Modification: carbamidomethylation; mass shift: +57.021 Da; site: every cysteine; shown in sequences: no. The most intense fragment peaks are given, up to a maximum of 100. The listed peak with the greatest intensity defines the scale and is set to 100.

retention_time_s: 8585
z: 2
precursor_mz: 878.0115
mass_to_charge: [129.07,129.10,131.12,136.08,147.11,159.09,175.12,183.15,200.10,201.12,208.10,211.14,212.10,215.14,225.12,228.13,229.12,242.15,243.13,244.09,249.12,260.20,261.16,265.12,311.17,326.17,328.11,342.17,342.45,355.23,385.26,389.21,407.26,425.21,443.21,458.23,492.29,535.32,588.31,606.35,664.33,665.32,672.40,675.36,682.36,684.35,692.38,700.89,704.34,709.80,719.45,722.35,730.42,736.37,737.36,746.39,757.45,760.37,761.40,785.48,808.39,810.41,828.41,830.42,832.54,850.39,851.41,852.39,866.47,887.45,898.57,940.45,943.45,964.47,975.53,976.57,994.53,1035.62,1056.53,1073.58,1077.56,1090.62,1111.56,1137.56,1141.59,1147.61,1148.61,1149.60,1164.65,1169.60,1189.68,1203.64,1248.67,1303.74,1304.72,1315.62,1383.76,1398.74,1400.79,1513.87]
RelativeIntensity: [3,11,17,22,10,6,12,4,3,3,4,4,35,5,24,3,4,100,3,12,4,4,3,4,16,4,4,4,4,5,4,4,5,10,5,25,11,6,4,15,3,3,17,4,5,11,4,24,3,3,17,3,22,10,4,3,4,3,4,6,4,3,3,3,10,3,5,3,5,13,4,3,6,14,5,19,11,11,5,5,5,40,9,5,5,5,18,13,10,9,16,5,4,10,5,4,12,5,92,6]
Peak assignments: y1 = 147.11; y2 = 260.20; y3 = 407.26; y4 = 535.32; y5 = 606.35; y6 = 719.45; y7 = 832.54; y9 = 976.57; y10 = 1090.62; y11 = 1189.68; y12 = 1303.74; y13 = 1400.79; y13++ = 700.89; y14 = 1513.87; y14++ = 757.45; b2 = 242.15; b3 = 355.23; y1-H2O = 129.10; y10-NH3 = 1073.58; y13-NH3 = 1383.76; y13-NH3++ = 692.38; b2-NH3 = 225.12; int IP-CO = 183.15; int AQ = 200.10; int SL = 201.12; int IP = 211.14; int PN = 212.10; int FL = 261.16; int PNV = 311.17; int QFL = 389.21; int PNVN = 425.21
Peptide matches:
1) LQIPNVNGSLLAQFLK (prob. 99%)
PTMs: none | Calculated mass: 1754.0091 Da | Mass error: -0.3 ppm | Matched intensity: 52% | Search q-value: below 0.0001 | Measured neutral mass: 1754.008 Da

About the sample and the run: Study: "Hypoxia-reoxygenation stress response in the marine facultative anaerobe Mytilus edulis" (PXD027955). The material is from Mytilus edulis. Sample details: material: digestive gland mitochondria; extract: phosphoprotein enrichment; treatment: hypoxia-reoxygenation (10 min anoxia, 15 min reoxygenation). Digestion: trypsin. The peptides were measured on Q Exactive.